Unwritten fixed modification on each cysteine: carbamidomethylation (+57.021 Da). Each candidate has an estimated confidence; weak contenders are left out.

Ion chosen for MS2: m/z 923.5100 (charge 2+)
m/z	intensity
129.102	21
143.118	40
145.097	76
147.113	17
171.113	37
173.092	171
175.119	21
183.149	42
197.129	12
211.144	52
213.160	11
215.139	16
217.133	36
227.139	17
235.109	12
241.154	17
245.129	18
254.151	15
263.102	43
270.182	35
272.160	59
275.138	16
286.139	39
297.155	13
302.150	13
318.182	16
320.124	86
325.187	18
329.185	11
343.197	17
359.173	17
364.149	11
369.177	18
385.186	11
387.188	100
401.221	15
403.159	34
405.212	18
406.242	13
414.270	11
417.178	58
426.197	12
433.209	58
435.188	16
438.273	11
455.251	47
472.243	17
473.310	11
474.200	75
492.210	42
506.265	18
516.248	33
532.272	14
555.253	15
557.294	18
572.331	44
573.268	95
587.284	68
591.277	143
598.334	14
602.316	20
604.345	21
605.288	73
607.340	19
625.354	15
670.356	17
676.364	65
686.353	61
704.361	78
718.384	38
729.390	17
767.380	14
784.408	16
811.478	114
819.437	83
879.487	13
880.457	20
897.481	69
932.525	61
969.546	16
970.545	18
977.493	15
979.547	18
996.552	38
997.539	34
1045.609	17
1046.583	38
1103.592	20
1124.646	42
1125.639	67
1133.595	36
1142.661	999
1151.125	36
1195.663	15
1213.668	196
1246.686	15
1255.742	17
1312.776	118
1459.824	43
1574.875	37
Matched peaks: y1 +K (147.11), y4 +NLV (473.31), y5 +M (604.35), y6 +N (718.38), y7 +T (819.44), y8 +L (932.53), y9 +L (1045.61), y10 +P (1142.66), y11 +I (1255.74), y12 +G (1312.78), y13 +F (1459.82), y14 +D (1574.88), b2 +TA (173.09), b3 +V (272.16), b4 +D (387.19), b6 +FG (591.28), b7 +I (704.36), y1-H2O (129.10), y10-H2O (1124.65), y10-NH3 (1125.64), b3-H2O (254.15), b4-H2O (369.18), b5-H2O (516.25), b6-H2O (573.27), b7-H2O (686.35), a2 (145.10), a7 (676.36), int. AV-CO (143.12), int. AV (171.11), int. IP-CO (183.15), int. LT-H2O (197.13), int. IP (211.14), int. LV (213.16), int. LT (215.14), int. DF-CO (235.11), int. DF (263.10), int. AVD (286.14), int. FGI (318.18), int. DFG (320.12), int. LTN (329.19), int. MNL (359.17), int. AVDF (433.21), int. PLLTNM (670.36)
Possible identities:
- TAVDFGIPLLTNMNLVK: near certain
Modifications: none; Monoisotopic mass: 1845.0070 Da; Backbone bonds with an ion: 13 of 16; Stretches of unproven order: T1-A2, N14-V16

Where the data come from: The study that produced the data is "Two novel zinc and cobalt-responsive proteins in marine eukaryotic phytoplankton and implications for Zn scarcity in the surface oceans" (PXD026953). Experimental condition: organism: Thalassiosira pseudonana; strain: CCMP1335; material: whole cells; treatment: zinc added (no cobalt); time: log phase; medium: EDTA-buffered trace metal seawater medium. The protease used was trypsin. Source instrument: Q Exactive.